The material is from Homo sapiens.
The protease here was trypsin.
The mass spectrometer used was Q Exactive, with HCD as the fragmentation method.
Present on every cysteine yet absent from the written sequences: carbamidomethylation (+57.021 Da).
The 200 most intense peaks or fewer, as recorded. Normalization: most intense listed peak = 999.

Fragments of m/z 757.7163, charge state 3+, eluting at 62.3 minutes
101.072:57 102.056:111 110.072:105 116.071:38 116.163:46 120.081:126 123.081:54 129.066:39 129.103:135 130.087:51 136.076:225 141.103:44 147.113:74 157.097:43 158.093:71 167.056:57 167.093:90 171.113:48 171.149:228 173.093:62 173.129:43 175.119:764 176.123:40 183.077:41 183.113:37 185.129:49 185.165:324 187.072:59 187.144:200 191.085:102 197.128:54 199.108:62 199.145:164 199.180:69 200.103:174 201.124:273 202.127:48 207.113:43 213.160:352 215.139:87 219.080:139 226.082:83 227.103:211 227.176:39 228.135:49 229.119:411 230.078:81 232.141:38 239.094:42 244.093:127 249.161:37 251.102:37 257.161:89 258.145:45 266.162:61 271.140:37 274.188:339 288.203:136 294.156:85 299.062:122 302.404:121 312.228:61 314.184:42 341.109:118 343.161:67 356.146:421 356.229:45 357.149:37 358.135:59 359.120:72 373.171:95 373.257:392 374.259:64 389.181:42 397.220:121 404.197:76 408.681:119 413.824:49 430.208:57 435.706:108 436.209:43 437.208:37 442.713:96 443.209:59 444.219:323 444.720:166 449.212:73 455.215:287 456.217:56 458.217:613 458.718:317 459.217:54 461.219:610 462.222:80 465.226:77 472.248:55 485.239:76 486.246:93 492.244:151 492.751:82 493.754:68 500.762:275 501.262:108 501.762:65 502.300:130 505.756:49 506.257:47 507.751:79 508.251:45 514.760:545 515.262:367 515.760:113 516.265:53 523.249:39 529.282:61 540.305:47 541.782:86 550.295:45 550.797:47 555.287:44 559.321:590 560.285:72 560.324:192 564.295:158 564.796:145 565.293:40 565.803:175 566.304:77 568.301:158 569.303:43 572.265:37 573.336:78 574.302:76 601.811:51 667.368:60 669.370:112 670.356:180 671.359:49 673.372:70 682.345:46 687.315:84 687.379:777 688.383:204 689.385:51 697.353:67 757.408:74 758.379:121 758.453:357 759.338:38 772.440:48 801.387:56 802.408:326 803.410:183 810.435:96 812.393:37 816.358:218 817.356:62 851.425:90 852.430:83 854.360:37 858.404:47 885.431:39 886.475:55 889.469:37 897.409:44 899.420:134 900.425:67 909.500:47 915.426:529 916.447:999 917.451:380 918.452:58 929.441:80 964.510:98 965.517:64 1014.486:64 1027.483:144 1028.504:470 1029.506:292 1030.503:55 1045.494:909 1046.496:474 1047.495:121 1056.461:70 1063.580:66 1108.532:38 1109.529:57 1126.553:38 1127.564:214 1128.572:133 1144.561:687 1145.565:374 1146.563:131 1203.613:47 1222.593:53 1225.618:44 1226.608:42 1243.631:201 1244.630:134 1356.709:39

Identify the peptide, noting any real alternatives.
M[Oxidation]AK[GG]PEEVLVVENDQGEVVR 99%

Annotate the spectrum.
175.12 y1, 274.19 y2, 373.26 y3, 502.30 y4, 559.32 y5, 687.38 y6, 802.41 y7, 916.45 y8, 1045.49 y9, 523.25 y9++, 1144.56 y10, 1243.63 y11, 1356.71 y12, 219.08 b2, 461.22 b3, 687.32 b5, 816.36 b6, 408.68 b6++, 915.43 b7, 458.22 b7++, 1028.50 b8, 514.76 b8++, 564.30 b9++, 885.43 b15++, 158.09 y1-NH3, 257.16 y2-NH3, 356.23 y3-NH3, 669.37 y6-H2O, 670.36 y6-NH3, 899.42 y8-NH3, 1027.48 y9-H2O, 1126.55 y10-H2O, 1225.62 y11-H2O, 397.22 b3-CH4SO, 443.21 b3-H2O, 851.43 b7-CH4SO, 897.41 b7-H2O, 449.21 b7-H2O++, 964.51 b8-CH4SO, 505.76 b8-H2O++, 1063.58 b9-CH4SO, 555.29 b9-H2O++, 191.09 a2, 171.15 internal VV-CO, 185.17 internal VL-CO, 187.07 internal GE, 199.11 internal PE-CO, 199.15 internal VV, 201.12 internal EV-CO, 213.16 internal VL, 226.08 internal EN-H2O, 227.10 internal PE, 229.12 internal EV, 230.08 internal ND, 244.09 internal EN, 312.23 internal VLV, 314.18 internal AK[GG], 341.11 internal END-H2O, 343.16 internal VEN, 356.15 internal PEE, 358.14 internal NDQ, 359.12 internal END, 455.22 internal PEEV, 568.30 internal PEEVL, 667.37 internal PEEVLV, 101.07 imm. Q, 102.06 imm. E, 176.12 y1 M+1, 202.13 internal EV-CO M+1, 357.15 internal PEE M+1, 374.26 y3 M+1, 456.22 internal PEEV M+1, 458.72 b7++ M+1, 459.22 b7++ M+2, 462.22 b3 M+1, 506.26 b8-H2O++ M+1, 515.26 b8++ M+1, 515.76 b8++ M+2, 516.27 b8++ M+3, 560.32 y5 M+1, 564.80 b9++ M+1, 565.29 b9++ M+2, 569.30 internal PEEVL M+1, 671.36 y6-NH3 M+1, 688.38 y6 M+1, 689.39 y6 M+2, 803.41 y7 M+1, 817.36 b6 M+1, 852.43 b7-CH4SO M+1, 900.43 y8-NH3 M+1, 917.45 y8 M+1, 918.45 y8 M+2, 965.52 b8-CH4SO M+1, 1029.51 b8 M+1, 1030.50 b8 M+2, 1046.50 y9 M+1, 1047.50 y9 M+2, 1145.57 y10 M+1, 1146.56 y10 M+2, 1244.63 y11 M+1

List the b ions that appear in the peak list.
b2, b3, b5, b6, b7, b8, b9 and b15.

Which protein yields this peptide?
Exportin-1 (XPO1, O14980), residues 424 to 442.

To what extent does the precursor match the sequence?
Theoretical m/z 757.7144; mass error +2.6 ppm.